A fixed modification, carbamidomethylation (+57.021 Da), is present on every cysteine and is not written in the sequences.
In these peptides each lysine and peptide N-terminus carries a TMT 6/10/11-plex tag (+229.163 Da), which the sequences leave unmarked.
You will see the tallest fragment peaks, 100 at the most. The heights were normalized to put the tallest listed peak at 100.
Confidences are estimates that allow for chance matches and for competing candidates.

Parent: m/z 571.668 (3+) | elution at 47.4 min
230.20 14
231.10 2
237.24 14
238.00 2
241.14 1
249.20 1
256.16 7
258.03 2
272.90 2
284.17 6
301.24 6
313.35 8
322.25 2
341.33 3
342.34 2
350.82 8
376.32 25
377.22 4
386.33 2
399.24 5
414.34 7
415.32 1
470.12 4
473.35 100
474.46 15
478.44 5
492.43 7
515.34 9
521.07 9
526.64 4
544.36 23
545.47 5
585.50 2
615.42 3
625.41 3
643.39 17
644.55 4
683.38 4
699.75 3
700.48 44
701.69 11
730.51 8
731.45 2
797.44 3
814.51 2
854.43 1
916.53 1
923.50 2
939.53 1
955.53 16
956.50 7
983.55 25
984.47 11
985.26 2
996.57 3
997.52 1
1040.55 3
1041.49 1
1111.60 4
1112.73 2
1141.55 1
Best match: ALTQGPWWAPK [99%]
Protein match: 1-phosphatidylinositol 4,5-bisphosphate phosphodiesterase delta-1 (Plcd1, Q8R3B1) | Neutral mass: 1711.982 Da | Order taken from the database: none
Interpreted peaks:
237.24  y2^2+
272.90  y3^2+
301.24  b1
350.82  b5^2+
376.32  y1
377.22  y1 isotope
386.33  a2
399.24  b6^2+
414.34  b2
415.32  b2 isotope
473.35  y2
474.46  y2 isotope
492.43  b7^2+
515.34  b3
544.36  y3
545.47  y3 isotope
615.42  a4
625.41  b4-H2O
643.39  b4
644.55  b4 isotope
683.38  b5-NH3
700.48  b5
730.51  y4
731.45  y4 isotope
797.44  b6
916.53  y5
955.53  a7
983.55  b7
984.47  b7 isotope
996.57  y6-NH3
997.52  y6-NH3 isotope

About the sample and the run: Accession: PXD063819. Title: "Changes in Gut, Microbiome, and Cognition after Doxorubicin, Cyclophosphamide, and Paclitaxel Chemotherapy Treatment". The sample under study is from Mus musculus. Proteins were cut into peptides with trypsin. Source instrument: Orbitrap Eclipse. Fragments were measured at unit resolution, so match them within 0.5 m/z.